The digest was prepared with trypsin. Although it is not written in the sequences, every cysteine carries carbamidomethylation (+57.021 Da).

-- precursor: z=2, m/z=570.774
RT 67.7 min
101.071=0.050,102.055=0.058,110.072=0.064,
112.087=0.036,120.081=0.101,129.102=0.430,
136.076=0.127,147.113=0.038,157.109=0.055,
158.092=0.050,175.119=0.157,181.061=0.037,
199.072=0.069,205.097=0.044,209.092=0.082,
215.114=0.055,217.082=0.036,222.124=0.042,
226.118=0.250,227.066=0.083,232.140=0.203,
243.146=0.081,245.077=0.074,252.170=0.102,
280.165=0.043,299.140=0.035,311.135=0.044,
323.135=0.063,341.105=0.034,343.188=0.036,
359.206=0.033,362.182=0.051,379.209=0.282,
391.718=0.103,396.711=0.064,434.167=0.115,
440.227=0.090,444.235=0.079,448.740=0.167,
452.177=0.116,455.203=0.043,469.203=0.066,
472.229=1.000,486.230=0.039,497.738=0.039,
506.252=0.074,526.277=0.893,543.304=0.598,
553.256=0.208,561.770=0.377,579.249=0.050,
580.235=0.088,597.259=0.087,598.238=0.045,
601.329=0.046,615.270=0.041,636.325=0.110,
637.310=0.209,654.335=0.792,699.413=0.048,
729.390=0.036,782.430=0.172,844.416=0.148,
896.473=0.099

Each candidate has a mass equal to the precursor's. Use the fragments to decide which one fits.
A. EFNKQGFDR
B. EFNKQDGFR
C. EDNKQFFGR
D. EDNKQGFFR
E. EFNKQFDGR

The answer is C. Matches (b and y ions) = 2 for A, 3 for B, 12 for C, 10 for D and 4 for E.

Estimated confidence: 0.99
Marked peaks: {"175.119": "y1", "232.140": "y2", "379.209": "y3", "526.277": "y4", "654.335": "y5", "782.430": "y6", "391.718": "y6++", "896.473": "y7", "448.740": "y7++", "506.252": "y8++", "245.077": "b2", "615.270": "b5", "157.109": "y1-H2O", "158.092": "y1-NH3", "215.114": "y2-NH3", "362.182": "y3-NH3", "637.310": "y5-NH3", "440.227": "y7-NH3++", "497.738": "y8-NH3++", "227.066": "b2-H2O", "341.105": "b3-H2O", "469.203": "b4-H2O", "597.259": "b5-H2O", "102.055": "a1", "217.082": "a2", "561.770": "prec-H2O++", "205.097": "int(FG)", "243.146": "int(NK)", "486.230": "int(DNKQ)", "101.071": "imm(Q)", "112.087": "imm(R-NH3)", "120.081": "imm(F)"}